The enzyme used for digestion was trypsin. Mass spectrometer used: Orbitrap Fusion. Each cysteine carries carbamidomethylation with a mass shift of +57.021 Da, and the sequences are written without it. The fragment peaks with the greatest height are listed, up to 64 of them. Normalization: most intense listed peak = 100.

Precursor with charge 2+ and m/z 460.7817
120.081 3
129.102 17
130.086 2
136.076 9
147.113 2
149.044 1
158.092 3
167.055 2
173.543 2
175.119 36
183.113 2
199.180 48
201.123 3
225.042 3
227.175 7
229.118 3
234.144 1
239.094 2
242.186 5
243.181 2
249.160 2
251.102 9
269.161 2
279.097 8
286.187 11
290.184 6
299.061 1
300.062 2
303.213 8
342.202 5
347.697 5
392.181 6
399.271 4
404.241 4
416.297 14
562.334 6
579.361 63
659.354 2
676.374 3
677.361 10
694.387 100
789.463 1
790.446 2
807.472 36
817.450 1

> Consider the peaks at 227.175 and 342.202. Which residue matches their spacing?
The spacing comes out at 115.027. That corresponds to aspartate (D), residue mass 115.027.

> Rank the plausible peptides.
IIDYIRK
Certainty: 0.99

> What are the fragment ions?
129.10 is y1-H2O, 130.09 is y1-NH3, 136.08 is imm Y, 147.11 is y1, 199.18 is a2, 201.12 is int(ID-CO), 227.18 is b2, 229.12 is int(ID), 251.10 is int(DY-CO), 279.10 is int(DY), 286.19 is y2-NH3, 290.18 is y4 2+, 303.21 is y2, 342.20 is b3, 347.70 is y5 2+, 392.18 is int(IDY), 399.27 is y3-NH3, 404.24 is y6 2+, 416.30 is y3, 562.33 is y4-NH3, 579.36 is y4, 676.37 is y5-H2O, 677.36 is y5-NH3, 694.39 is y5, 789.46 is y6-H2O, 790.45 is y6-NH3, 807.47 is y6

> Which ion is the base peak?
At m/z 694.387: y5, corresponding to the last 5 residues (DYIRK), charge 1+.